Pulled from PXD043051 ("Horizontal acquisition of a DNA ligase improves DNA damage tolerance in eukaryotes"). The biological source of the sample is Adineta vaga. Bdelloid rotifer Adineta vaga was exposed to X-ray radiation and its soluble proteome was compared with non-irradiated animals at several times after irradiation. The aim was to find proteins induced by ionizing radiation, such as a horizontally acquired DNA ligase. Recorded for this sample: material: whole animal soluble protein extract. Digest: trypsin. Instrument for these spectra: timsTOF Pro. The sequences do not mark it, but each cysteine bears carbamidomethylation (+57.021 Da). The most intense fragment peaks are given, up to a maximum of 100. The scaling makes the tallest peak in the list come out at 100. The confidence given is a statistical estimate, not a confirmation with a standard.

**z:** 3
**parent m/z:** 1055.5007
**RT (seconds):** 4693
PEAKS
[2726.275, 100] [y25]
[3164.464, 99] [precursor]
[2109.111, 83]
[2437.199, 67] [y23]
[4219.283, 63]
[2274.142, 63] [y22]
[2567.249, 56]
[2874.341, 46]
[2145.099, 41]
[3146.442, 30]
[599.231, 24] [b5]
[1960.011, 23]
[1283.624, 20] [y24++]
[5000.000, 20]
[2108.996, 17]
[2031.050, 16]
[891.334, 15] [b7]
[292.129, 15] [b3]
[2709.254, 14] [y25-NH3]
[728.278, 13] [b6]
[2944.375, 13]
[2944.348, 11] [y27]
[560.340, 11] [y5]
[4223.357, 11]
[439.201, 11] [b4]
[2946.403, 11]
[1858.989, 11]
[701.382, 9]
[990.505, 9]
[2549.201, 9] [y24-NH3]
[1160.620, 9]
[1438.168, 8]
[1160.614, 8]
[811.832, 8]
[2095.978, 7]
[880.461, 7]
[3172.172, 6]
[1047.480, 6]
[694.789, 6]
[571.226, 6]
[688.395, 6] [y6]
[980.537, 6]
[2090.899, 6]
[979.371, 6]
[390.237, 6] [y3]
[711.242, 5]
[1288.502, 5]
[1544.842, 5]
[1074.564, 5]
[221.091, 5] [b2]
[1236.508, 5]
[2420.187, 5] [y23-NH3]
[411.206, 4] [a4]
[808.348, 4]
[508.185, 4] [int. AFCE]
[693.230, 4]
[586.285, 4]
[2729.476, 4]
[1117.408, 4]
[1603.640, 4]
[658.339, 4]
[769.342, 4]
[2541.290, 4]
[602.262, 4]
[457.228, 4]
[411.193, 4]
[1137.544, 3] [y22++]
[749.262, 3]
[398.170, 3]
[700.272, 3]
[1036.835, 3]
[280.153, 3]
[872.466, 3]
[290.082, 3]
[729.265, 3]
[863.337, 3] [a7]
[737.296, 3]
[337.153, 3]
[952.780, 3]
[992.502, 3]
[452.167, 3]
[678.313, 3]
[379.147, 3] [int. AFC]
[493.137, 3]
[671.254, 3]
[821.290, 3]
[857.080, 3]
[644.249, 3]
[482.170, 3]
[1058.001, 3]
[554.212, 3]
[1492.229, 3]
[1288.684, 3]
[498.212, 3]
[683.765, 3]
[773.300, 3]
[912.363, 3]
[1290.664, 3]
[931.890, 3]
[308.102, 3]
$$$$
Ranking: {"GYAFCEYSDSSVTDAAIQGLHGM(+15.99)QLGDKK": "high"}
PTMs: oxidation on M23 | Calculated monoisotopic mass: 3163.4227 Da | Intensity explained: 42% | Order not fixed by the main ion series: G1-Y2, S8-M23, L25-G26, D27-K29